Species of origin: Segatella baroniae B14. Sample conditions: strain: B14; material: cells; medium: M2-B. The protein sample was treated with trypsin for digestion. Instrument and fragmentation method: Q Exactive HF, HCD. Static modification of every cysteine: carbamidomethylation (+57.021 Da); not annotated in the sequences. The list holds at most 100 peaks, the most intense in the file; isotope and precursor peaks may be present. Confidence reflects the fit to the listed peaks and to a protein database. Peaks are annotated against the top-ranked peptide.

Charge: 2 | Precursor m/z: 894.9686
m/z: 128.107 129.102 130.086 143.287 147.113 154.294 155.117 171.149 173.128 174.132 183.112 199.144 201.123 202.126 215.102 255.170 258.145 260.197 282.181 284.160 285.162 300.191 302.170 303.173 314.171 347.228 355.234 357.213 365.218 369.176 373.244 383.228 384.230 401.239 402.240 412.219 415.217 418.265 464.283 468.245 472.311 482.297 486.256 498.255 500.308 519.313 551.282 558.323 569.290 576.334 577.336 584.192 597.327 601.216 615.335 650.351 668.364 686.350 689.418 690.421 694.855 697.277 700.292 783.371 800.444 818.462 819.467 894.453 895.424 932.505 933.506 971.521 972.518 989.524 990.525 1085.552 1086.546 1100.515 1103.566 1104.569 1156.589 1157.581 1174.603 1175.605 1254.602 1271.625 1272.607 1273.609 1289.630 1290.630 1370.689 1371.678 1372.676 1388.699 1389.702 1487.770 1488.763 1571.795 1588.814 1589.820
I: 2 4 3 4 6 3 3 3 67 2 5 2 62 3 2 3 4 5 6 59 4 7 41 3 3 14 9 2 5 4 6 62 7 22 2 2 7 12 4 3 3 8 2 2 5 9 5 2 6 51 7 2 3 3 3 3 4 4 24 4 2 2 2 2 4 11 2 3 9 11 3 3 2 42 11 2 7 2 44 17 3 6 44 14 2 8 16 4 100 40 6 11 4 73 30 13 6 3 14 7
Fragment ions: 1289.630 y(13), 1388.699 y(14), 173.128 a(2), 383.228 b(4)-H2O, 201.123 b(2), 284.160 b(3)-H2O, 576.334 y(6), 1174.603 y(12), 1103.566 y(11), 989.524 y(10), 302.170 b(3), 1290.630 y(13) M+1, 1389.702 y(14) M+1, 689.418 y(7), 401.239 b(4), 1104.569 y(11) M+1, 1272.607 y(13)-NH3, 1175.605 y(12) M+1, 1588.814 y(16), 347.228 y(3), 1487.770 y(15), 418.265 y(4), 990.525 y(10) M+1, 932.505 y(9), 1371.678 b(14), 818.462 y(8), 519.313 y(5), 482.297 b(5)-H2O, 1271.625 y(13)-H2O, 300.191 internal VTV, 415.217 internal TVVD, 1589.820 y(16) M+1, 1086.546 y(11)-NH3, 384.230 b(4)-H2O M+1, 577.336 y(6) M+1, 282.181 internal VTV-H2O, 1488.763 y(15) M+1, 373.244 a(4), 1157.581 y(12)-NH3, 1370.689 y(14)-H2O, 147.113 y(1), 500.308 b(5), 183.112 b(2)-H2O, 260.197 y(2), 690.421 y(7) M+1, 129.102 y(1)-H2O, 668.364 b(7)-H2O, 1273.609 y(13)-NH3 M+1, 800.444 y(8)-H2O, 285.162 b(3)-H2O M+1, 1372.676 b(14) M+1, 171.149 internal VV-CO, 615.335 b(6), 597.327 b(6)-H2O, 314.171 internal VVD, 303.173 b(3) M+1, 1571.795 y(16)-NH3, 202.126 b(2) M+1, 1156.589 y(12)-H2O, 971.521 y(10)-H2O, 933.506 y(9) M+1, 130.086 y(1)-NH3, 472.311 a(5), 819.467 y(8) M+1, 199.144 internal VV, 972.518 y(10)-H2O M+1, 1085.552 y(11)-H2O, 1100.515 b(11), 694.855 y(14) 2+, 174.132 a(2) M+1, 558.323 y(6)-H2O, 215.102 internal VD, 402.240 b(4) M+1, 486.256 y(10)-H2O 2+
Hits:
1. TVTVVDANGNEIGTASIK [very strong, 99%]
Mods: none | Chemical formula: C75H129N21O29 | Calculated monoisotopic mass: 1787.9265 Da | Error: -2.2 ppm | Share of listed intensity explained: 92% | Protein: Putative lipoprotein (PBR_1964, D8DWD4) | Residues: 434-451 | Precursor neutral mass: 1787.923 Da